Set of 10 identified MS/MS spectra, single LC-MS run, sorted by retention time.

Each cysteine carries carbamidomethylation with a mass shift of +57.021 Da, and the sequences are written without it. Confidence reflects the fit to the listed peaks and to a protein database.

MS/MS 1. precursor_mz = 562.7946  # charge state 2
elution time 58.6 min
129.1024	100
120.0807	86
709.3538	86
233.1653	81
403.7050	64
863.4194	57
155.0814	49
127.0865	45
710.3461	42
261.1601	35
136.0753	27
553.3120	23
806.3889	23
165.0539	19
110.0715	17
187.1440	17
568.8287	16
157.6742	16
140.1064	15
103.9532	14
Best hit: LFGPPGTGKSY isolated at M+1 90%
Labelled peaks: Imm-F = 120.08; internal-GP-CO = 127.09; Imm-Y = 136.08; internal-GP = 155.08; a2 = 233.17; b2 = 261.16; y8²⁺ = 403.71; y7 = 709.35; y8 = 806.39; y9 = 863.42

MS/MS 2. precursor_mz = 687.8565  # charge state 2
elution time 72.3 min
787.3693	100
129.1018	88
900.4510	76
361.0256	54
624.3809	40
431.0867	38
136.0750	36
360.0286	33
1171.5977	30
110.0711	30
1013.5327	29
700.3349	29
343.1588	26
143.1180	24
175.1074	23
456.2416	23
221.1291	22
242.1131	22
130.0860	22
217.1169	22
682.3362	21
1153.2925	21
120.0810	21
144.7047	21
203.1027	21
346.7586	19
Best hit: TTGTIISSQRFY isolated at M+1 90%
Labelled peaks: Imm-F = 120.08; Imm-Y = 136.08; a2 = 175.11; b2 = 203.10; b3-H2O = 242.11; b4-H2O = 343.16; b5-H2O = 456.24; y5 = 700.33; y6 = 787.37; y7 = 900.45; y8 = 1013.53; y10 = 1171.60

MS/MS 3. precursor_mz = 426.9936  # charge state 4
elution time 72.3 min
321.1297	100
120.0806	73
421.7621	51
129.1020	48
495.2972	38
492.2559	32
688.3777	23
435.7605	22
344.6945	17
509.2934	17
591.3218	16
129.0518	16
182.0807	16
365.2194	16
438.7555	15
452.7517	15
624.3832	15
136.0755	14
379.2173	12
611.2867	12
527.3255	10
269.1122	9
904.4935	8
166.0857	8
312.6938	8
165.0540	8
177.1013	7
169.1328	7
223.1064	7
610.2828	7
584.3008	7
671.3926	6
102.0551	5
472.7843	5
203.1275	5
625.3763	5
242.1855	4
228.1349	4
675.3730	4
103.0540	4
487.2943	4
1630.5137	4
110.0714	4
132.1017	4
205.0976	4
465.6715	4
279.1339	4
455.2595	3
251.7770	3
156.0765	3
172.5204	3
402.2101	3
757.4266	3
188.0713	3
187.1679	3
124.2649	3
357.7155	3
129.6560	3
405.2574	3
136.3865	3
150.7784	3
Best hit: SRSAKAGVIFPVGRM(ox)L 99%
Labelled peaks: Imm-F = 120.08; y1 = 132.10; internal-AGV = 228.13; y2 = 279.13; y6-CH4SO²⁺ = 312.69; y6²⁺ = 344.69; b8²⁺ = 379.22; b4 = 402.21; b9²⁺ = 435.76; y4 = 492.26; b10²⁺ = 509.29; y5-CH4SO = 527.33; y5 = 591.32; y6-CH4SO = 624.38; y6 = 688.38; b8 = 757.43

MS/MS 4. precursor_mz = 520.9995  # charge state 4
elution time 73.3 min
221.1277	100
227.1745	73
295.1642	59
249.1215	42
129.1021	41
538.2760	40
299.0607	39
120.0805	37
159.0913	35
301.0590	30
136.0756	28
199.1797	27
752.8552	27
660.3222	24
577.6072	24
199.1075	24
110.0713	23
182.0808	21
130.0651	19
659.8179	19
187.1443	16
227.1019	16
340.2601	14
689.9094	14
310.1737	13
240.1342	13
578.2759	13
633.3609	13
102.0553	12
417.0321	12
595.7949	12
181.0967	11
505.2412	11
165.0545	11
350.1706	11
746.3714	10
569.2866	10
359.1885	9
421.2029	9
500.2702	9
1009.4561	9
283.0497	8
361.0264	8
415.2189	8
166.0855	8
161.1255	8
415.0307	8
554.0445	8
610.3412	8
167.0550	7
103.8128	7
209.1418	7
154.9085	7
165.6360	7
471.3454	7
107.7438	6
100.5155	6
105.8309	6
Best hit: TFTPEWGADLRTEHEKY isolated at M+1 99%
Labelled peaks: Imm-E = 102.06; Imm-H = 110.07; Imm-F = 120.08; Imm-Y = 136.08; Imm-W = 159.09; internal-TP-H2O = 181.10; y1 = 182.08; internal-TP = 199.11; a2 = 221.13; internal-PE = 227.10; b2 = 249.12; y2 = 310.17; b3 = 350.17; y8³⁺ = 359.19; y10³⁺ = 421.20; y8²⁺ = 538.28; y14³⁺ = 577.61; y9²⁺ = 595.79; y11²⁺ = 659.82; y16³⁺ = 660.32; b13²⁺ = 752.86

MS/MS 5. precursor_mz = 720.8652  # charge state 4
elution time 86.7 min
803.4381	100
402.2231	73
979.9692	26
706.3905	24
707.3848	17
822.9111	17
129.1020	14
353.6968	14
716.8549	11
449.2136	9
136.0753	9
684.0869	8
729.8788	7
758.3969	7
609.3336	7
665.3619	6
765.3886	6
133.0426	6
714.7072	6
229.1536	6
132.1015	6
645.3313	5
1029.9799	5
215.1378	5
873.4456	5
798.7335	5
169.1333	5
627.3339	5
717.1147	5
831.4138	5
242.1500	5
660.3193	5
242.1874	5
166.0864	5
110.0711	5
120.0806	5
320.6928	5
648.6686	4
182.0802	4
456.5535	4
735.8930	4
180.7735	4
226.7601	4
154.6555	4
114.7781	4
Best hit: EYRPVIDKTLNEADCATVPPAIRSY isolated at M+2 90%
Labelled peaks: Imm-C(cam) = 133.04; Imm-Y = 136.08; y1 = 182.08; internal-TL = 215.14; y6²⁺ = 353.70; y7²⁺ = 402.22; b3 = 449.21; y5 = 609.33; b5 = 645.33; b11²⁺ = 665.36; y6 = 706.39; b12²⁺ = 729.88; y7 = 803.44; b14²⁺ = 822.91; b7 = 873.45; b17-H2O²⁺ = 979.97; b18-NH3²⁺ = 1029.98

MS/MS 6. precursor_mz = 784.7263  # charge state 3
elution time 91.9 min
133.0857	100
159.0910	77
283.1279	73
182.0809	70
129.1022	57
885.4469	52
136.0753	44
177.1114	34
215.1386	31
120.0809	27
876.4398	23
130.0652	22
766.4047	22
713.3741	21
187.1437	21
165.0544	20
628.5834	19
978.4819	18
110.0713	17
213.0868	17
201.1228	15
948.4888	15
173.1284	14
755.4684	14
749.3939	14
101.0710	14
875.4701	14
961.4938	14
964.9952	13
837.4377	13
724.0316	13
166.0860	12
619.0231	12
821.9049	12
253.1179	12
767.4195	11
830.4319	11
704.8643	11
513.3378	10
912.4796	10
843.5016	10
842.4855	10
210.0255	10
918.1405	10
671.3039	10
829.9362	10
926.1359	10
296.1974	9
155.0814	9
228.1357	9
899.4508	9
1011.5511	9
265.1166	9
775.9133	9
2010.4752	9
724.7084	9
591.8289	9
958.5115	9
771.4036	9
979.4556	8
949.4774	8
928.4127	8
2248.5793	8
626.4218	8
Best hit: ISIKAIESPNKEDDTQWLTY isolated at M+1 99%
Labelled peaks: Imm-Q = 101.07; Imm-Y = 136.08; Imm-W = 159.09; a2 = 173.13; y1 = 182.08; b2 = 201.12; y2-H2O = 265.12; y2 = 283.13; b3-H2O = 296.20; b5 = 513.34; b6 = 626.42; b13-NH3²⁺ = 704.86; b13²⁺ = 713.37; b7 = 755.47; b16-H2O²⁺ = 876.44; b16²⁺ = 885.45; b17²⁺ = 978.48

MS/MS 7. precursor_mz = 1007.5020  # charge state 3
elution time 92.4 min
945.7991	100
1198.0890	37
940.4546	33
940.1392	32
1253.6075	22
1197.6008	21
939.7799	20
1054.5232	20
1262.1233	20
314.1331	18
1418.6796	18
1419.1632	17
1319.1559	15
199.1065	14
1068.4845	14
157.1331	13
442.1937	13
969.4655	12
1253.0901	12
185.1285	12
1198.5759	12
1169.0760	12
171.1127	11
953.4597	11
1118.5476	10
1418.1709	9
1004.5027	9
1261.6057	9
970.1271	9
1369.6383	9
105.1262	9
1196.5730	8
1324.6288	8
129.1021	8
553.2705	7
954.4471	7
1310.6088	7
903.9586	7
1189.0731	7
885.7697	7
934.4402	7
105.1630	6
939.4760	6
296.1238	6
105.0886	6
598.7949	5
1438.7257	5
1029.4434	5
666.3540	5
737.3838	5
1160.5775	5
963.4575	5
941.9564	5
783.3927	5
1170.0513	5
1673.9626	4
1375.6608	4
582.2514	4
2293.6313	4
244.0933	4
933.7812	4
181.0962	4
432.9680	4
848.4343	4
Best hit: IAPTDQGTQTEALQQLQKDSEAIRSQY isolated at M+1 99%
Labelled peaks: a2 = 157.13; b2 = 185.13; internal-PTD = 314.13; y4 = 553.27; y10²⁺ = 598.79; y5 = 666.35; y6 = 737.38; y13²⁺ = 783.39; y7-H2O = 848.43; y15²⁺ = 903.96; y16²⁺ = 939.48; y8 = 953.46; y26³⁺ = 969.47; y18²⁺ = 1054.52; y9 = 1068.48; y19²⁺ = 1118.55; y20-NH3²⁺ = 1160.58; y20²⁺ = 1169.08; y21-NH3²⁺ = 1189.07; y10 = 1196.57; y21²⁺ = 1197.60; y22-NH3²⁺ = 1253.09; y22²⁺ = 1261.61; y23-NH3²⁺ = 1310.61; y23²⁺ = 1319.16; y11 = 1324.63; y24²⁺ = 1369.64; y25²⁺ = 1418.17; y25²⁺ iso1 = 1418.68

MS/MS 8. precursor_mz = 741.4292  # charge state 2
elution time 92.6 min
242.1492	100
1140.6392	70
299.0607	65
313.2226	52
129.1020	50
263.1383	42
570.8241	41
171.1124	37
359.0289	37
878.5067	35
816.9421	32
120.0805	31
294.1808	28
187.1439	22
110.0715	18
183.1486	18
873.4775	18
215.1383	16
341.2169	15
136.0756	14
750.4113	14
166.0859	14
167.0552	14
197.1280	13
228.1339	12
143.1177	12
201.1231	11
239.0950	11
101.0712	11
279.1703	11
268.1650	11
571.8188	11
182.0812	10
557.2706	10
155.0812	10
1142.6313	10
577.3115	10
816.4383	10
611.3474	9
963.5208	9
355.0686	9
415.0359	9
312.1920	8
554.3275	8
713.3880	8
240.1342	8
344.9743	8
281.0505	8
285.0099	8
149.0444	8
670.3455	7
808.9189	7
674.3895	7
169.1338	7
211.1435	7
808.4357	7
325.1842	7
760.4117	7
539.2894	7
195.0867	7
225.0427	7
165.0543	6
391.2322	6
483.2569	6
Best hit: IGAVPGIGPSLQKPF isolated at M+1 99%
Labelled peaks: Imm-Q = 101.07; Imm-F = 120.08; a2 = 143.12; y1 = 166.09; b2 = 171.11; internal-GAV = 228.13; b3 = 242.15; y2 = 263.14; internal-AVP = 268.17; a4 = 313.22; internal-GAVP = 325.18; b4 = 341.22; y3 = 391.23; internal-PSLQK = 554.33; y11²⁺ = 570.82; y12-H2O²⁺ = 611.35; y8 = 873.48; y11 = 1140.64

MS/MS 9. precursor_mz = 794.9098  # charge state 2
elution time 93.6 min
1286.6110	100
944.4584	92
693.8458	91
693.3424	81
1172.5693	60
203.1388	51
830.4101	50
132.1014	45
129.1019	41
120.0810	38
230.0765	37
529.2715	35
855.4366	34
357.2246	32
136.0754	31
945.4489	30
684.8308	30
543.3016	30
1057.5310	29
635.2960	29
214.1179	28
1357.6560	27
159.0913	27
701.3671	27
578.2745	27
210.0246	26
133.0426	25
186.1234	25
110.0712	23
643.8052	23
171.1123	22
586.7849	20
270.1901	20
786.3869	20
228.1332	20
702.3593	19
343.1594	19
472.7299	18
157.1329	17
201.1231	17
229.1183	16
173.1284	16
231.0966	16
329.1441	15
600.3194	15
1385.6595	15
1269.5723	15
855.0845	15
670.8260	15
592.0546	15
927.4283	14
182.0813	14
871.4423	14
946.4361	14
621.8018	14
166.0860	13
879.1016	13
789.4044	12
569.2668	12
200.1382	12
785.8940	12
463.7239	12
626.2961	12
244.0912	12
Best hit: RLSWGTENLDNVAL isolated at M+1 99%
Labelled peaks: y1 = 132.10; Imm-W = 159.09; internal-VA = 171.11; internal-LS-CO = 173.13; internal-NV-CO = 186.12; internal-NL-CO = 200.14; internal-LS = 201.12; y2 = 203.14; internal-NV = 214.12; internal-NL = 228.13; internal-LD = 229.12; internal-DN = 230.08; internal-TE = 231.10; internal-EN = 244.09; b2 = 270.19; internal-DNV = 329.14; internal-NLD = 343.16; b3 = 357.22; b8-H2O²⁺ = 463.72; b8²⁺ = 472.73; b9²⁺ = 529.27; b4 = 543.30; b10-NH3²⁺ = 578.27; b10²⁺ = 586.78; b5 = 600.32; b11-NH3²⁺ = 635.30; b11²⁺ = 643.81; b12-NH3²⁺ = 684.83; b12²⁺ = 693.34; b12²⁺ iso1 = 693.85; b6 = 701.37; precursor-NH3²⁺ = 785.89; b7 = 830.41; b8-NH3 = 927.43; b8 = 944.46; b9 = 1057.53; b10 = 1172.57; b11-NH3 = 1269.57; b11 = 1286.61; b12 = 1385.66

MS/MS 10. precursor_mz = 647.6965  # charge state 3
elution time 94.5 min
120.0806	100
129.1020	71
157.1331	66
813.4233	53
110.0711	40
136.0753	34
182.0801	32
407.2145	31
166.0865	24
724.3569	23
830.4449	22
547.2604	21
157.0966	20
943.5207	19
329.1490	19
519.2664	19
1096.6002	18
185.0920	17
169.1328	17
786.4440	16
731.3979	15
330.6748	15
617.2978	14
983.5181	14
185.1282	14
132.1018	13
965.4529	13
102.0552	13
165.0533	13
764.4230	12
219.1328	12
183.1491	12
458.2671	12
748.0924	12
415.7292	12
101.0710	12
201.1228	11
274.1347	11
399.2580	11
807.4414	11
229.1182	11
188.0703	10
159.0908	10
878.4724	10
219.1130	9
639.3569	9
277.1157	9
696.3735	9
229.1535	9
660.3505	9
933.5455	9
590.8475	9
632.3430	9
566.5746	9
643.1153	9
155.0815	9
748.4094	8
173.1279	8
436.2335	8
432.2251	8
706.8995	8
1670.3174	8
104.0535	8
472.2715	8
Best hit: ALPSPQHILGLPVGQHIY isolated at M+1 99%
Labelled peaks: Imm-Q = 101.07; Imm-H = 110.07; Imm-Y = 136.08; a2 = 157.13; y1 = 182.08; b2 = 185.13; y7²⁺ = 407.21; y3 = 432.23; internal-PVGQH = 519.27; internal-PSPQH = 547.26; y5 = 617.30; b7 = 731.40; y14²⁺ = 786.44; y7 = 813.42; y16²⁺ = 878.47; y9 = 983.52; y10 = 1096.60

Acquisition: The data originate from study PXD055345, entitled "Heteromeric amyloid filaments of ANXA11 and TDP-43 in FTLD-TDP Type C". Material from Homo sapiens was analysed. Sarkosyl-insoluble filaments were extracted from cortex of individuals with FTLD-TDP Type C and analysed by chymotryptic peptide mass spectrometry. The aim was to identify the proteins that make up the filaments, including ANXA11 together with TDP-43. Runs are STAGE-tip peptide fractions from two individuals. Experimental condition: material: prefrontal cortex, sarkosyl-insoluble filament extract; clinical group: FTLD-TDP type C; extract: sarkosyl-insoluble, chymotrypsin digest; fraction: 5. The digest was prepared with chymotrypsin. Tandem mass spectra were obtained on Q Exactive Plus by means of HCD fragmentation.